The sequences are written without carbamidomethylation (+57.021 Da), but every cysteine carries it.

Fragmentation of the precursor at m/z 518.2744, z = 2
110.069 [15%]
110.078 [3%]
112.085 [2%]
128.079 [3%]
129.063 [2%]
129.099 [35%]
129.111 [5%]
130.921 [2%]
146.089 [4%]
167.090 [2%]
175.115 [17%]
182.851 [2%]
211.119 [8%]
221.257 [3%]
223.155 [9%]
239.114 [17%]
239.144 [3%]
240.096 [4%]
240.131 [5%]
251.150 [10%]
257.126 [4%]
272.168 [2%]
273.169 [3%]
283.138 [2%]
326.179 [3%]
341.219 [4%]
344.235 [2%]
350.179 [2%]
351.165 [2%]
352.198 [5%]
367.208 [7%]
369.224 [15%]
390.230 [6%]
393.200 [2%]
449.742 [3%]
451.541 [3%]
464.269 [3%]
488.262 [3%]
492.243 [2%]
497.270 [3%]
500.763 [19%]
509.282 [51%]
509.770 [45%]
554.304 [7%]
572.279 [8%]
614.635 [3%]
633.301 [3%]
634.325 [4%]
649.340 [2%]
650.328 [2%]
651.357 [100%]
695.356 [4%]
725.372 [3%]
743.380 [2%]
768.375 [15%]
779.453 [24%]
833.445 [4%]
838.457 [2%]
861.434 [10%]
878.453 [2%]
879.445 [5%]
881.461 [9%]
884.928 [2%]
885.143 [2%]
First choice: HLGRPNGER
Estimated confidence: medium
Neutral mass: 1034.534 Da
Identified fragments:
mz,ion
509.770,precursor-NH3^2
768.375,y7-NH3
110.069,H immonium
861.434,b8
251.150,b2
223.155,a2
881.461,y8-NH3
572.279,y5
129.111,R immonium
464.269,b4
449.742,y8^2
393.200,y7^2

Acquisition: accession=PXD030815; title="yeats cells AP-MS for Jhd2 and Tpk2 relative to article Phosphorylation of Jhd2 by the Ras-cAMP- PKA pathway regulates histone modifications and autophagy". The sample is from Saccharomyces cerevisiae. Sample details: material: affinity-purified protein complexes from cell lysate; medium: YPD rich medium; time: grown to OD600 1.0; extract: anti-FLAG or IgG bead affinity purification, on-bead trypsin digest. Peptides were produced with trypsin as the protease. Which instrument and fragmentation? Q Exactive HF and HCD.